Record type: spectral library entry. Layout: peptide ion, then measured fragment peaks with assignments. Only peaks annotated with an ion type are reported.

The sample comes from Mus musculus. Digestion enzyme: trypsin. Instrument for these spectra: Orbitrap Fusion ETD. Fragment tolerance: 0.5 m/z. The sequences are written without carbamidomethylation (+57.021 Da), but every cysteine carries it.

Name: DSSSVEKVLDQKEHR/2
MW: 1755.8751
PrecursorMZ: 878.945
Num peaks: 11
312.27 265 y2
679.30 240 y5-H2O
697.25 999 y5
698.26 306 y5+i
812.38 964 y6
813.44 294 y6+i
821.79 990 y14(2+)
925.43 340 y7
1024.44 512 y8
1060.57 745 b10
1061.52 507 b10+i
How sure: 99%